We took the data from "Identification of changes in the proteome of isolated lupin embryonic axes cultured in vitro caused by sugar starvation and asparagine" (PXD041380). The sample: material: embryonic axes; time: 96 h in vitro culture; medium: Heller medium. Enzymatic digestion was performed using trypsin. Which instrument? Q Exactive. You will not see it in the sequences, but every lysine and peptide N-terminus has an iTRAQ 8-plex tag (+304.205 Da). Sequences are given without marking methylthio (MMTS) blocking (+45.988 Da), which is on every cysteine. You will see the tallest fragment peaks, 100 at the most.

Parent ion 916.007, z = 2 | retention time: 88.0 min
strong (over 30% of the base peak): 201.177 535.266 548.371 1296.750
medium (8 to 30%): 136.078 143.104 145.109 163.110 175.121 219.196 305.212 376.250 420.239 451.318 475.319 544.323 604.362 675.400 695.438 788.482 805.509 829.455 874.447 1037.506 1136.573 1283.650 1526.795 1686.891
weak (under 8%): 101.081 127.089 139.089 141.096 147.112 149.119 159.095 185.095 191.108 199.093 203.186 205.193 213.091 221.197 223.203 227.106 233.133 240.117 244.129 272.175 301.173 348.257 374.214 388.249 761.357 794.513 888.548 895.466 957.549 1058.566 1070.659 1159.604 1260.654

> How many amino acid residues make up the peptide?
10 amino acid residues.

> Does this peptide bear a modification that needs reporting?
Negative.

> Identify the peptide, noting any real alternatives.
DDPELYVFPK, firm, 99%

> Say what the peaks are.
535.266 is b(2), 548.371 is y(2), 1296.750 is y(8), 420.239 is b(1), 451.318 is y(1), 695.438 is y(3), 1283.650 is b(8), 1136.573 is b(7), 305.212 is intact tag, 1037.506 is b(6), 136.078 is Y immonium, 874.447 is b(5), 761.357 is b(4), 794.513 is y(4), 1070.659 is y(6)

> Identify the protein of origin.
Calreticulin (Lalb_Chr21g0310331, A0A6A4NC58, Lupinus albus), residues 307 to 316; it is shared, with other genes numbering 5.

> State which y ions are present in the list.
y1, y2, y3, y4, y6 and y8.

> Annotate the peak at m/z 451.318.
mz=451.318; ion=y(1); description=the last residue (K), charge 1+

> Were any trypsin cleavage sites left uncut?
Zero.